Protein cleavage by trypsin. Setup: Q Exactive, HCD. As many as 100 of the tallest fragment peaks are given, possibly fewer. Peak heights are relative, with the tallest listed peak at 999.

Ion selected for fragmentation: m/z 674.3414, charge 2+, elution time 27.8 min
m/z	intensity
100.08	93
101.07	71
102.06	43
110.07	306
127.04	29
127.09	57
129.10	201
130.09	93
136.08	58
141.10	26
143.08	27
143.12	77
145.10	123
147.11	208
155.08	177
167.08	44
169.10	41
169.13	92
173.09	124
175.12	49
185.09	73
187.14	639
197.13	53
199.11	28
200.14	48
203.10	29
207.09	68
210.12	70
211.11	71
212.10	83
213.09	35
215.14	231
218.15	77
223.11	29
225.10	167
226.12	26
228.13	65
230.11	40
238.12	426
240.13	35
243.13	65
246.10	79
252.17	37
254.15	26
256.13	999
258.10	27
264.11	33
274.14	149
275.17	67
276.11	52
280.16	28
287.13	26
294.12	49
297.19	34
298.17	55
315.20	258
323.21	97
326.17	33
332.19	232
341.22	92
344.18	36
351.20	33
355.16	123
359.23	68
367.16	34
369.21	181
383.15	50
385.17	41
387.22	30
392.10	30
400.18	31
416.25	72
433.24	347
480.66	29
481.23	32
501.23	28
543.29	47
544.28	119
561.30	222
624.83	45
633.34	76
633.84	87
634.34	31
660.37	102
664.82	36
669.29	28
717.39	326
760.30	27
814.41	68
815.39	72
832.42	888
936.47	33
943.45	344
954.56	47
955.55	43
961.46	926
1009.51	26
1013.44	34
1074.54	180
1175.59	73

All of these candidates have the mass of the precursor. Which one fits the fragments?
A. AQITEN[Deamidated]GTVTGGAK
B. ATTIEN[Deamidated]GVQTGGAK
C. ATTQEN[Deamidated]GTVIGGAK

ATTIEN[Deamidated]GVQTGGAK, labeled B. Tally of matched b and y ions: 5 for A, 16 for B and 8 for C.

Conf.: high
Peak labels:
m/z 101.07: immonium Q
m/z 102.06: immonium E
m/z 129.10: y(1)-H2O
m/z 130.09: y(1)-NH3
m/z 145.10: a(2)
m/z 147.11: y(1)
m/z 155.08: b(2)-H2O
m/z 173.09: b(2)
m/z 185.09: internal TT-H2O
m/z 187.14: internal TI-CO
m/z 197.13: internal TI-H2O
m/z 200.14: y(2)-H2O
m/z 203.10: internal TT
m/z 212.10: internal QT-H2O
m/z 215.14: internal TI
m/z 218.15: y(2)
m/z 228.13: internal VQ
m/z 230.11: internal QT
m/z 243.13: internal IE
m/z 256.13: b(3)-H2O
m/z 274.14: b(3)
m/z 275.17: y(3)
m/z 287.13: internal QTG
m/z 326.17: internal TIE-H2O
m/z 332.19: y(4)
m/z 344.18: internal TIE
m/z 359.23: a(4)
m/z 369.21: b(4)-H2O
m/z 387.22: b(4)
m/z 400.18: internal N[Deamidated]GVQ
m/z 433.24: y(5)
m/z 481.23: y(10)²⁺
m/z 543.29: y(6)-H2O
m/z 544.28: y(6)-NH3
m/z 561.30: y(6)
m/z 660.37: y(7)
m/z 717.39: y(8)
m/z 814.41: y(9)-H2O
m/z 815.39: y(9)-NH3
m/z 832.42: y(9)
m/z 943.45: y(10)-H2O
m/z 961.46: y(10)
m/z 1074.54: y(11)
m/z 1175.59: y(12)